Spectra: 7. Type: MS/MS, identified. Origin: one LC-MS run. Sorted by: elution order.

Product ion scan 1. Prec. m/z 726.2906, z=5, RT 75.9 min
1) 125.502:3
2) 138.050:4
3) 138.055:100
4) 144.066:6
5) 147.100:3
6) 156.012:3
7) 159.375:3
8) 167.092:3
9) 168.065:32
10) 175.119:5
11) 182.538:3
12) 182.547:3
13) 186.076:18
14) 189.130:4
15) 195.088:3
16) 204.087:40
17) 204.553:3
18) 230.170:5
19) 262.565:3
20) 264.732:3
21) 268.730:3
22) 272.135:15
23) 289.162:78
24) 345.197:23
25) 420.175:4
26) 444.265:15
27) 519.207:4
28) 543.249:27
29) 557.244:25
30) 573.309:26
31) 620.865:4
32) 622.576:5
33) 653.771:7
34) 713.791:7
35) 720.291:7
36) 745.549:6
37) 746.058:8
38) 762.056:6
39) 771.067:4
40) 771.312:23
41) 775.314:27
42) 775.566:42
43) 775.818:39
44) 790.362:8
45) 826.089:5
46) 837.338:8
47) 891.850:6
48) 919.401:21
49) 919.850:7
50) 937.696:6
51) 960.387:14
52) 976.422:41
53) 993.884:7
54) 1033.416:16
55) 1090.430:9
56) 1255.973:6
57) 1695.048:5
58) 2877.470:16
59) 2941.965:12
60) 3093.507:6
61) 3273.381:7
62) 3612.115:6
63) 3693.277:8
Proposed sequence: (tmt)-DVEC(cam)GEGHFC(cam)HDN(HexNAc2Hex2)QTC(cam)C(cam)RDNR selected as M+2, probable
Modifications: a TMT 6/10/11-plex tag on the N-terminus, carbamidomethylation on C4, carbamidomethylation on C10, an N-glycan of composition HexNAc2Hex2 on N13, carbamidomethylation on C16 and carbamidomethylation on C17; Share of listed intensity explained: 71%; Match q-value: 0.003; Source protein: Progranulin (GRN, P28799); Position in protein: 518-538
Assignments: 138.06 -> ox HexNAc fragment | 144.07 -> ox HexNAc fragment | 167.09 -> internal GH-CO | 168.07 -> ox HexNAc-2H2O | 175.12 -> y1 | 186.08 -> ox HexNAc-H2O | 195.09 -> internal GH | 204.09 -> ox HexNAc | 230.17 -> tag ion | 272.14 -> y2-NH3 | 289.16 -> y2 | 345.20 -> b1 | 444.27 -> b2 | 557.24 -> b8(2+) | 573.31 -> b3 | 775.31 -> Y1(4+) | 775.57 -> Y1(4+)+i | 775.82 -> Y1(4+)+2i | 790.36 -> b5 | 826.09 -> Y2(4+) | 891.85 -> y13(2+) | 919.40 -> b6 | 960.39 -> y14(2+) | 976.42 -> b7 | 1033.42 -> Y1(3+)

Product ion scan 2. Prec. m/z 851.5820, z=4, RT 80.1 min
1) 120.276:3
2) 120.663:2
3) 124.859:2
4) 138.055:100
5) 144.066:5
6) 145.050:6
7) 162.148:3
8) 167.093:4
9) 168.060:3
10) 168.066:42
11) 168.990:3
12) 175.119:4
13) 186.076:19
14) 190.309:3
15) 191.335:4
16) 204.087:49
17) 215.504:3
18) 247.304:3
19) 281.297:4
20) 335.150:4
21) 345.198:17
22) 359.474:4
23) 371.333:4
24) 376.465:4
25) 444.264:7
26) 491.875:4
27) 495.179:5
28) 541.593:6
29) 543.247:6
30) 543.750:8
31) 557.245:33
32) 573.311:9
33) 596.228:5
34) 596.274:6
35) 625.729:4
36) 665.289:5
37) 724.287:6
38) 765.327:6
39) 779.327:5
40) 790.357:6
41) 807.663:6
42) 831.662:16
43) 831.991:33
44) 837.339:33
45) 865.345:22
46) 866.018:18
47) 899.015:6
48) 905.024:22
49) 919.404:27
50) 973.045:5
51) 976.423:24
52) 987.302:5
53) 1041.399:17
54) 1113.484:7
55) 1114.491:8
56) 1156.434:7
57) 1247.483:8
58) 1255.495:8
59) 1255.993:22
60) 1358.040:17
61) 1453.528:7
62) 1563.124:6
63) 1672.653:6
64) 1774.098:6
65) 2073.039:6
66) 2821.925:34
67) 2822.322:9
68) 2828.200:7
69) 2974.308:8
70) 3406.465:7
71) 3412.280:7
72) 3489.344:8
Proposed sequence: (tmt)-DVEC(cam)GEGHFC(cam)HDN(HexNAc2Hex3)QTC(cam)C(cam)R selected as M+1, probable
Modifications: a TMT 6/10/11-plex tag on the N-terminus, carbamidomethylation on C4, carbamidomethylation on C10, an N-glycan of composition HexNAc2Hex3 on N13, carbamidomethylation on C16 and carbamidomethylation on C17; Share of listed intensity explained: 57%; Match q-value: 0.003; Source protein: Progranulin (GRN, P28799); Position in protein: 518-535
Assignments: 138.06 -> ox HexNAc fragment | 144.07 -> ox HexNAc fragment | 168.07 -> ox HexNAc-2H2O | 175.12 -> y1 | 186.08 -> ox HexNAc-H2O | 204.09 -> ox HexNAc | 335.15 -> y2 | 345.20 -> b1 | 444.26 -> b2 | 495.18 -> y3 | 557.25 -> b8(2+) | 573.31 -> b3 | 596.23 -> y4 | 625.73 -> y9(2+) | 724.29 -> y5 | 779.33 -> b11(2+) | 790.36 -> b5 | 837.34 -> Y0(3+) | 905.02 -> Y1(3+) | 919.40 -> b6 | 976.42 -> b7 | 1113.48 -> b8 | 1114.49 -> b8+i | 1255.50 -> Y0(2+) | 1255.99 -> Y0(2+)+i | 1672.65 -> b12

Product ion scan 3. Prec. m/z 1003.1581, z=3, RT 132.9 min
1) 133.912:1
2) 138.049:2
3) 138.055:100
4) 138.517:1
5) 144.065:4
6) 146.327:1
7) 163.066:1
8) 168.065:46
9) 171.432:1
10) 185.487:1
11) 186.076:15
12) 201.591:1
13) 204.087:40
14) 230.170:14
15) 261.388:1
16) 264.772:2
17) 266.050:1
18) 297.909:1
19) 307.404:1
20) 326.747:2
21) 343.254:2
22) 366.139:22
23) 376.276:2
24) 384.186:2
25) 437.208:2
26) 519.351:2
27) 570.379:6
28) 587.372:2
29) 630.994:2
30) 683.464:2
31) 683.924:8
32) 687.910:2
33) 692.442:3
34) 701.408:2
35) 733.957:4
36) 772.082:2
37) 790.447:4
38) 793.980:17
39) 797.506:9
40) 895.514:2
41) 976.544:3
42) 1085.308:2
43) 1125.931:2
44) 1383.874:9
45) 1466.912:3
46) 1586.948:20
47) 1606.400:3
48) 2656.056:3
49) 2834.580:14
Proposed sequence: (tmt)-LLNINPN(HexNAc4Hex5)K(tmt) selected as M+1, probable
Modifications: a TMT 6/10/11-plex tag on the N-terminus, an N-glycan of composition HexNAc4Hex5 on N7 and a TMT 6/10/11-plex tag on K8; Share of listed intensity explained: 81%; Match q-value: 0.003; Source protein: Lysosome-associated membrane glycoprotein 1 (LAMP1, P11279); Position in protein: 255-262
Assignments: 138.06 -> ox HexNAc fragment | 144.07 -> ox HexNAc fragment | 168.07 -> ox HexNAc-2H2O | 186.08 -> ox HexNAc-H2O | 204.09 -> ox HexNAc | 230.17 -> tag ion | 343.25 -> b1 | 366.14 -> ox HexHexNAc | 376.28 -> y1 | 570.38 -> b3 | 587.37 -> y3 | 683.46 -> b4 | 692.44 -> Y0(2+) | 701.41 -> y4 | 793.98 -> Y1(2+) | 797.51 -> b5 | 895.51 -> Y2(2+) | 976.54 -> Y3(2+) | 1383.87 -> Y0 | 1586.95 -> Y1

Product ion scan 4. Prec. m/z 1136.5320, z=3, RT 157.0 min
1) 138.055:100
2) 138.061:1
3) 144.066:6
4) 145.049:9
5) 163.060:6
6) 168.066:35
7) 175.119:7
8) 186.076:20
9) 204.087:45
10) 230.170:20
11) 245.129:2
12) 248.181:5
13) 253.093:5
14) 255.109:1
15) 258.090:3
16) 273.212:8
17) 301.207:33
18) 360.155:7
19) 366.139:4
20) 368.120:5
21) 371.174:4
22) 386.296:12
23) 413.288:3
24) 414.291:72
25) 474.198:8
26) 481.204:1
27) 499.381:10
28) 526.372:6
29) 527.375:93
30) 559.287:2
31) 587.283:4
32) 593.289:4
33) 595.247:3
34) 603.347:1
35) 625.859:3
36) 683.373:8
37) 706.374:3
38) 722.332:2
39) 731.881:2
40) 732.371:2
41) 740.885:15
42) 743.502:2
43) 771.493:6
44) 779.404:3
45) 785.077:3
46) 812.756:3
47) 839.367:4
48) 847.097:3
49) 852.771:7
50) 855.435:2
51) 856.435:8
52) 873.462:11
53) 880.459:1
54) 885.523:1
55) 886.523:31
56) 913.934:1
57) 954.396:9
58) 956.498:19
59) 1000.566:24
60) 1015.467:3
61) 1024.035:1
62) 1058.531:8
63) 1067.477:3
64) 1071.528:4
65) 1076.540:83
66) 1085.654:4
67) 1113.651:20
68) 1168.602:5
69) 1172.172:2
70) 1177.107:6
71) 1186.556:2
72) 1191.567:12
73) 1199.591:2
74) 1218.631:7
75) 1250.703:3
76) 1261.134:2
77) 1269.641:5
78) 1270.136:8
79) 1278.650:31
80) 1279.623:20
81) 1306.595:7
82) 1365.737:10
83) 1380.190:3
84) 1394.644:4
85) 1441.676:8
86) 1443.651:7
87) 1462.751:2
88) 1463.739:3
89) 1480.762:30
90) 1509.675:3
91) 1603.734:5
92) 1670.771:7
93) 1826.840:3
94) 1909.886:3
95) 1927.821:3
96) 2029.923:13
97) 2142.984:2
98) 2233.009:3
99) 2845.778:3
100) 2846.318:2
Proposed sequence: (tmt)-ALLPFDNLHDDPC(cam)LLTN(HexNAc2Hex4)R, probable
Modifications: a TMT 6/10/11-plex tag on the N-terminus, carbamidomethylation on C13 and an N-glycan of composition HexNAc2Hex4 on N17; Share of listed intensity explained: 69%; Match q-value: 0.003
Assignments: 138.06 -> ox HexNAc fragment | 144.07 -> ox HexNAc fragment | 168.07 -> ox HexNAc-2H2O | 175.12 -> y1 | 186.08 -> ox HexNAc-H2O | 204.09 -> ox HexNAc | 230.17 -> tag ion | 245.13 -> internal PF | 253.09 -> internal HD | 258.09 -> internal PC(cam) | 273.21 -> a1 | 301.21 -> b1 | 360.16 -> internal PFD | 366.14 -> ox HexHexNAc | 368.12 -> internal HDD | 371.17 -> internal PC(cam)L | 386.30 -> a2 | 414.29 -> b2 | 474.20 -> internal PFDN | 481.20 -> internal LHDD | 499.38 -> a3 | 527.38 -> b3 | 587.28 -> internal PFDNL | 625.86 -> b9(2+) | 683.37 -> b10(2+) | 731.88 -> b11-H2O(2+) | 732.37 -> b11-NH3(2+) | 740.89 -> b11(2+) | 743.50 -> a5 | 771.49 -> b5 | 785.08 -> Y0(3+) | 852.77 -> Y1(3+) | 856.44 -> y7-NH3 | 873.46 -> y7 | 886.52 -> b6 | 913.93 -> y15(2+) | 1000.57 -> b7 | 1024.04 -> b16-H2O(2+) | 1085.65 -> a8 | 1113.65 -> b8 | 1177.11 -> Y0(2+) | 1250.70 -> b9 | 1278.65 -> Y1(2+) | 1365.74 -> b10 | 1380.19 -> Y2(2+) | 1462.75 -> b11-H2O | 1463.74 -> b11-NH3 | 1480.76 -> b11 | 1826.84 -> y15

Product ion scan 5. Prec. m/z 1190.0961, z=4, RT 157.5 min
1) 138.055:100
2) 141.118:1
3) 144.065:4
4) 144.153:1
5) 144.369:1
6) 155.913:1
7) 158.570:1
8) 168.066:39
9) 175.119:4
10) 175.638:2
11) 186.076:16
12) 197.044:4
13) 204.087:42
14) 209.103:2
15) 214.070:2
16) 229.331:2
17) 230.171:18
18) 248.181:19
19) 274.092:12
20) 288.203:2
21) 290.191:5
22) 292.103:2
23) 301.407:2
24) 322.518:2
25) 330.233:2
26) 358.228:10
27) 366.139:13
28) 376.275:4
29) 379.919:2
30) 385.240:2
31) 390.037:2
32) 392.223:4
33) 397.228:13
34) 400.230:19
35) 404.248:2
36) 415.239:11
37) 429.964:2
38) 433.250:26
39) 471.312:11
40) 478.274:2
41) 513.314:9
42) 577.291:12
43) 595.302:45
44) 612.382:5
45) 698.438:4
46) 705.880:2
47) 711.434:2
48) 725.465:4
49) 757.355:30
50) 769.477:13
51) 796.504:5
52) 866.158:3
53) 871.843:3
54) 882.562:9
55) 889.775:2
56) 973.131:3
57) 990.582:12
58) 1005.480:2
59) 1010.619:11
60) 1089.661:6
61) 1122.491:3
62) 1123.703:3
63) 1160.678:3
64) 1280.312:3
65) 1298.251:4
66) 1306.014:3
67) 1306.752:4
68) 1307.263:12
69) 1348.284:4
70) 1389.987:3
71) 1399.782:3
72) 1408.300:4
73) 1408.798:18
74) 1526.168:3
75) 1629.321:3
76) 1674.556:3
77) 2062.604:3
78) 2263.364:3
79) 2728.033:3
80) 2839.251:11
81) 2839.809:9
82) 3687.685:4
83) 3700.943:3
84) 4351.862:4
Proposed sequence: (tmt)-QLINALQINNTAVGHALVLPAGR plus an N-glycan near 2143 Da; its composition is open, taking the precursor as the M+2 isotope peak, probable
Assignments: 138.06 -> ox HexNAc fragment | 144.07 -> ox HexNAc fragment | 168.07 -> ox HexNAc-2H2O | 175.12 -> y1 | 186.08 -> ox HexNAc-H2O | 204.09 -> ox HexNAc | 209.10 -> internal HA | 230.17 -> tag ion | 330.23 -> a1 | 358.23 -> b1 | 366.14 -> ox HexHexNAc | 400.23 -> y4 | 471.31 -> b2 | 513.31 -> y5 | 612.38 -> y6 | 698.44 -> b4 | 725.47 -> y7 | 769.48 -> b5 | 796.50 -> y8 | 882.56 -> b6 | 990.58 -> y10 | 1010.62 -> b7 | 1089.66 -> y11 | 1123.70 -> b8 | 1160.68 -> y12 | 1306.75 -> Y0(2+) | 1408.30 -> Y1(2+)

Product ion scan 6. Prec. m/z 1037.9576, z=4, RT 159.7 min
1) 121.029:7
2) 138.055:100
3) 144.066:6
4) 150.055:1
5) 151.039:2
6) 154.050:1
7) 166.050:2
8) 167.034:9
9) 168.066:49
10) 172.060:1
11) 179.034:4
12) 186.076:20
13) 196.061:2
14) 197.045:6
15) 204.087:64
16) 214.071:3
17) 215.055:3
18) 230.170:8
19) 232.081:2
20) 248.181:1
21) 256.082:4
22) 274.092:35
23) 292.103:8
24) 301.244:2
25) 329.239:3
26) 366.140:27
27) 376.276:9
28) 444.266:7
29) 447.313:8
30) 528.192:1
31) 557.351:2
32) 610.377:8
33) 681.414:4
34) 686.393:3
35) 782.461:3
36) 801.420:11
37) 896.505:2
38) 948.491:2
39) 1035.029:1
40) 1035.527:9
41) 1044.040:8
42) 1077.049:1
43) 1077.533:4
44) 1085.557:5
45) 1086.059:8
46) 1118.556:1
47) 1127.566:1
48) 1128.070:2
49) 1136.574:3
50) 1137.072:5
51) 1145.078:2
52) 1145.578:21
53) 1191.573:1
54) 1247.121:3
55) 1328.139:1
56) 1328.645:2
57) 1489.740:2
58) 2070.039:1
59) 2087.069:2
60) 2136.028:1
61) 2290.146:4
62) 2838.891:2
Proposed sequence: (tmt)-VDLEDFENNTAYAK(tmt) carrying about 2061 Da of N-glycan of unsettled composition, taking the precursor as the M+1 isotope peak, probable
Assignments: 138.06 -> ox HexNAc fragment | 144.07 -> ox HexNAc fragment | 168.07 -> ox HexNAc-2H2O | 186.08 -> ox HexNAc-H2O | 204.09 -> ox HexNAc | 230.17 -> tag ion | 301.24 -> a1 | 329.24 -> b1 | 366.14 -> ox HexHexNAc | 376.28 -> y1 | 444.27 -> b2 | 447.31 -> y2 | 528.19 -> ox Hex2HexNAc | 557.35 -> b3 | 610.38 -> y3 | 681.41 -> y4 | 686.39 -> b4 | 782.46 -> y5 | 801.42 -> b5 | 896.51 -> y6 | 948.49 -> b6 | 1044.04 -> Y0(2+) | 1077.53 -> b7 | 1145.58 -> Y1(2+) | 1191.57 -> b8 | 1247.12 -> Y2(2+) | 1328.14 -> Y3(2+) | 1328.65 -> Y3(2+)+i | 2087.07 -> Y0 | 2290.15 -> Y1

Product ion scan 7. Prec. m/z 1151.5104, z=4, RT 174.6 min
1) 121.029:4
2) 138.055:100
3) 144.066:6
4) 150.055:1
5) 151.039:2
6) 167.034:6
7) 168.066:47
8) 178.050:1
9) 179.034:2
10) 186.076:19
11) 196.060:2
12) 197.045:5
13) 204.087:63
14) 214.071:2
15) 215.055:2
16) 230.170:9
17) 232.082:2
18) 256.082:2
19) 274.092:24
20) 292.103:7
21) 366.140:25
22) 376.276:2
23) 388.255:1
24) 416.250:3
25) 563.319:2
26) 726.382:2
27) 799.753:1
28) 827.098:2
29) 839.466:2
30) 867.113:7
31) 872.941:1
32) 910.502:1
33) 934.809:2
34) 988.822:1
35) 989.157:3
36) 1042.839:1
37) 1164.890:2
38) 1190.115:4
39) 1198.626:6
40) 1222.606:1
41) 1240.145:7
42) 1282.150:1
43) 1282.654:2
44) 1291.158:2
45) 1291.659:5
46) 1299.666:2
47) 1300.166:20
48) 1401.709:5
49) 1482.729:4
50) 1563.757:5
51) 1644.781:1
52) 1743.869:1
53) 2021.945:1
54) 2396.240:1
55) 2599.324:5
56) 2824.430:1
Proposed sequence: (tmt)-WFYIASAFRNEEYN(HexNAc4Hex5NeuAc2)K(tmt) selected as M+2, probable
Modifications: a TMT 6/10/11-plex tag on the N-terminus, an N-glycan of composition HexNAc4Hex5NeuAc2 on N14 and a TMT 6/10/11-plex tag on K15; Share of listed intensity explained: 85%; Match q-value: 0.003
Assignments: 138.06 -> ox HexNAc fragment | 144.07 -> ox HexNAc fragment | 168.07 -> ox HexNAc-2H2O | 186.08 -> ox HexNAc-H2O | 204.09 -> ox HexNAc | 230.17 -> tag ion | 274.09 -> ox NeuAc-H2O | 292.10 -> ox NeuAc | 366.14 -> ox HexHexNAc | 376.28 -> y1 | 388.26 -> a1 | 416.25 -> b1 | 563.32 -> b2 | 726.38 -> b3 | 839.47 -> b4 | 867.11 -> Y1(3+) | 910.50 -> b5 | 934.81 -> Y2(3+) | 988.82 -> Y3(3+) | 989.16 -> Y3(3+)+i | 1042.84 -> Y4(3+) | 1198.63 -> Y0(2+) | 1300.17 -> Y1(2+) | 1401.71 -> Y2(2+) | 1482.73 -> Y3(2+) | 1563.76 -> Y4(2+) | 1644.78 -> Y5(2+) | 1743.87 -> b12 | 2396.24 -> Y0 | 2599.32 -> Y1

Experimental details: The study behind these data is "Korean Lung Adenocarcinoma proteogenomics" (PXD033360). Taxon: Homo sapiens. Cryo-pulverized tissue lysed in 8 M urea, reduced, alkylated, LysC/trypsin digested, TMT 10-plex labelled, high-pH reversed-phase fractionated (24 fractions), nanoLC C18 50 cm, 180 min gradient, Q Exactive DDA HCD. The sample: material: lung tissue; clinical group: never-smoker lung adenocarcinoma without EGFR or ALK alteration; extract: tryptic peptides, high-pH reversed-phase fraction, global proteome; fraction: 20. Proteolytic enzyme: trypsin. Recorded with HCD fragmentation (instrument: Q Exactive).